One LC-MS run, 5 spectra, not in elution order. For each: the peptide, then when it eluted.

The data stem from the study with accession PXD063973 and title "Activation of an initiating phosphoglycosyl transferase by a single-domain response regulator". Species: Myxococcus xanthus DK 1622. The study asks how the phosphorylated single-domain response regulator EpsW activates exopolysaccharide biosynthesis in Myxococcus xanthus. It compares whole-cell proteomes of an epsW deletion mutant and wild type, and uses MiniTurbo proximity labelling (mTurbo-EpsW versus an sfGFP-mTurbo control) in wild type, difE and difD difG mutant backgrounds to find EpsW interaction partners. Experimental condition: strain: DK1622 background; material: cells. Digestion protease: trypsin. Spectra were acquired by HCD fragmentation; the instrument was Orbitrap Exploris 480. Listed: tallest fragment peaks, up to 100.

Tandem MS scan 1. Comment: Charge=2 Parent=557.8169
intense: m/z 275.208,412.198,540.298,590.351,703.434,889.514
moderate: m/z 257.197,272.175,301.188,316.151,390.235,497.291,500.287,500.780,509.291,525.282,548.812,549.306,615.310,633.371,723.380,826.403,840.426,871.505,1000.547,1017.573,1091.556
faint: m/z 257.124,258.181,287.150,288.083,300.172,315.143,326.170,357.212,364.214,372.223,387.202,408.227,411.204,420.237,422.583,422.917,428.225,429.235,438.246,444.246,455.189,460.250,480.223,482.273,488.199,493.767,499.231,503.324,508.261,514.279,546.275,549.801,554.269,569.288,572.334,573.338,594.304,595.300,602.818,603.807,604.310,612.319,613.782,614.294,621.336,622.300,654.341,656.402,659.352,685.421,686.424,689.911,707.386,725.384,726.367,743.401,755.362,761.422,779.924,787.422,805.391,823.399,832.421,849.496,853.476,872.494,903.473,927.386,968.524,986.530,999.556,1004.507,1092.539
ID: PQWISLDKK (confidence 99%)
Fragment matches:
275.21 → y2
390.24 → y3
503.32 → y4
590.35 → y5
703.43 → y6
889.51 → y7
1017.57 → y8
509.29 → y8^2+
412.20 → b3
525.28 → b4
612.32 → b5
840.43 → b7
968.52 → b8
257.20 → y2-H2O
258.18 → y2-NH3
372.22 → y3-H2O
685.42 → y6-H2O
871.51 → y7-H2O
872.49 → y7-NH3
999.56 → y8-H2O
1000.55 → y8-NH3
500.29 → y8-H2O^2+
500.78 → y8-NH3^2+
508.26 → b4-NH3
594.30 → b5-H2O
707.39 → b6-H2O
823.40 → b7-NH3
497.29 → a4
548.81 → parent-H2O^2+
549.31 → parent-NH3^2+
272.18 → int(WI-CO)
287.15 → int(QW-CO)
300.17 → int(WI)
315.14 → int(QW)
316.15 → int(SLD)
357.21 → int(LDK)
387.20 → int(WIS)
429.24 → int(ISLD)
444.25 → int(SLDK)
Recorded at 26.1 min

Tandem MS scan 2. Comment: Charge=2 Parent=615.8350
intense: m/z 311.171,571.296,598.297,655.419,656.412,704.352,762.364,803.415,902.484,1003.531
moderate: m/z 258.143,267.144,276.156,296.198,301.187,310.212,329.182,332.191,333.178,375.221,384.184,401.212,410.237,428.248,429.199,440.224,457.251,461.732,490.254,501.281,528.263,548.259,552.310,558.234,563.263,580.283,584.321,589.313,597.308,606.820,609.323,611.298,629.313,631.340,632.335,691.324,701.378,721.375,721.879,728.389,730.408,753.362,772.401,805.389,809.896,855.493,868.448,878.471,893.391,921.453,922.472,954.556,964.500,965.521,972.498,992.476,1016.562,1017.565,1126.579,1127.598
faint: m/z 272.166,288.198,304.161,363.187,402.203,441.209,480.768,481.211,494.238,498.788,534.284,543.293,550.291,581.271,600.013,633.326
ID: NLTVVDVDVEK (confidence 99%)
Fragment matches:
276.16 → y2
375.22 → y3
490.25 → y4
589.31 → y5
704.35 → y6
803.42 → y7
402.20 → y7^2+
902.48 → y8
1003.53 → y9
329.18 → b3
428.25 → b4
258.14 → y2-H2O
550.29 → y10-NH3^2+
311.17 → b3-H2O
410.24 → b4-H2O
301.19 → a3
606.82 → parent-H2O^2+
429.20 → int(VDVD)
Recorded at 23.6 min

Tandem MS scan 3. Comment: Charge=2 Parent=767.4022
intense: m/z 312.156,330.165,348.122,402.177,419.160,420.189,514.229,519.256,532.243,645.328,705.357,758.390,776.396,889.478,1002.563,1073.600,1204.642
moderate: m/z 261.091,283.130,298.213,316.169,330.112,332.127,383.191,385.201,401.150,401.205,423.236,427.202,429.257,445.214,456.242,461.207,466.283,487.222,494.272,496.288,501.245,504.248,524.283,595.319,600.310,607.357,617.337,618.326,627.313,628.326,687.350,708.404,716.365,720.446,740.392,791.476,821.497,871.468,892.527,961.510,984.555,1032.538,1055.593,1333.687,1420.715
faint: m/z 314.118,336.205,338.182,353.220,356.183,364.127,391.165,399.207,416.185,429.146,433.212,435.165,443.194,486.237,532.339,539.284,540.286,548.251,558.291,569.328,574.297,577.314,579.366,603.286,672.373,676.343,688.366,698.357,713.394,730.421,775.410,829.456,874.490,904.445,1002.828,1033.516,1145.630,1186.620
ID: LSEMALLASVVHTY (confidence 99%)
Fragment matches:
283.13 → y2
420.19 → y3
519.26 → y4
618.33 → y5
705.36 → y6
776.40 → y7
889.48 → y8
1002.56 → y9
1073.60 → y10
1204.64 → y11
1333.69 → y12
1420.72 → y13
330.17 → b3
461.21 → b4
532.24 → b5
645.33 → b6
829.46 → b8
402.18 → y3-H2O
501.25 → y4-H2O
600.31 → y5-H2O
687.35 → y6-H2O
871.47 → y8-H2O
984.56 → y9-H2O
1055.59 → y10-H2O
1186.62 → y11-H2O
312.16 → b3-H2O
443.19 → b4-H2O
514.23 → b5-H2O
627.31 → b6-H2O
617.34 → b12-H2O^2+
433.21 → a4
504.25 → a5
261.09 → int(EM)
298.21 → int(ALL)
314.12 → int(EMA-H2O)
316.17 → int(MAL)
330.11 → int(SEM-H2O)
332.13 → int(EMA)
336.21 → int(VVH)
338.18 → int(VHT)
348.12 → int(SEM)
419.16 → int(SEMA)
423.24 → int(SVVH)
429.26 → int(MALL)
445.21 → int(EMAL)
Recorded at 39.0 min

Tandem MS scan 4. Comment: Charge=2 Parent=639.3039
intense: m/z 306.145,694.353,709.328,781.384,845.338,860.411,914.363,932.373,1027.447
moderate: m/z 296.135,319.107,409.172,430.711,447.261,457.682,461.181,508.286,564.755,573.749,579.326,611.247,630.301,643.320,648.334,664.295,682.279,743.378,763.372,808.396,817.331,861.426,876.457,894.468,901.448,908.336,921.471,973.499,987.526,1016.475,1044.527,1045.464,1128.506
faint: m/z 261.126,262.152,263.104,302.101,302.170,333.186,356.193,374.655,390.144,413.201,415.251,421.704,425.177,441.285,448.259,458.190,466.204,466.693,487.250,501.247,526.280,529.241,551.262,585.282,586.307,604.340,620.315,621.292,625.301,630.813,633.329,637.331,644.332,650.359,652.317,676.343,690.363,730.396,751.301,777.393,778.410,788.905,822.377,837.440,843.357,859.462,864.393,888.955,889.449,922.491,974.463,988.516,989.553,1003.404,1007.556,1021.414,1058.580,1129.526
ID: ASHEGEAYSLTL (confidence 99%)
Fragment matches:
296.14 → b3
425.18 → b4
611.25 → b6
682.28 → b7
845.34 → b8
932.37 → b9
466.69 → b9^2+
1045.46 → b10
573.75 → b11^2+
415.25 → y4-H2O
778.41 → y7-H2O
551.26 → y10-H2O^2+
914.36 → b9-H2O
457.68 → b9-H2O^2+
1027.45 → b10-H2O
1128.51 → b11-H2O
564.76 → b11-H2O^2+
630.30 → parent-H2O^2+
302.17 → int(SLT)
Recorded at 24.5 min

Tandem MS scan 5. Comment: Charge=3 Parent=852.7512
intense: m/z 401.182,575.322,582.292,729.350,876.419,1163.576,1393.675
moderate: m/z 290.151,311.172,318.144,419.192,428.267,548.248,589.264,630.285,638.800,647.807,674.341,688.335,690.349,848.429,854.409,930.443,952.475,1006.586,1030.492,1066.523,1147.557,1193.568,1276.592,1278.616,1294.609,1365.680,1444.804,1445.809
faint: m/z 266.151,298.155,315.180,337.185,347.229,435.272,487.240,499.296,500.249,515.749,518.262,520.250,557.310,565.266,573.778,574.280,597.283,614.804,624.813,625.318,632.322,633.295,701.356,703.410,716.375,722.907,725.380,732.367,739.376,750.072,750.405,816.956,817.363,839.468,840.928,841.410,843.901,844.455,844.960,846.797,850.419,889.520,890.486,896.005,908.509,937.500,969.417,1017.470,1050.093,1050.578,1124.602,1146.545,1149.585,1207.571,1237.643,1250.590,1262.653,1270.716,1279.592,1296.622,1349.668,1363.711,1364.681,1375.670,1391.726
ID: VRDDSGVFPGYTVPNVYDPMISK (confidence 99%)
Fragment matches:
347.23 → y3
575.32 → y5
690.35 → y6
952.48 → y8
1066.52 → y9
1163.58 → y10
582.29 → y10^2+
1262.65 → y11
840.93 → y15^2+
630.29 → b6
729.35 → b7
876.42 → b8
487.24 → b9^2+
1030.49 → b10
515.75 → b10^2+
1193.57 → b11
597.28 → b11^2+
1294.61 → b12
647.81 → b12^2+
1393.68 → b13
557.31 → y5-H2O
1146.55 → y10-NH3
573.78 → y10-NH3^2+
1276.59 → b12-H2O
638.80 → b12-H2O^2+
1375.67 → b13-H2O
688.34 → b13-H2O^2+
843.90 → b16-NH3^2+
701.36 → a7
848.43 → a8
1365.68 → a13
311.17 → int(VPN)
318.14 → int(PGY)
419.19 → int(PGYT)
518.26 → int(PGYTV)
589.26 → int(PNVYD)
Recorded at 31.4 min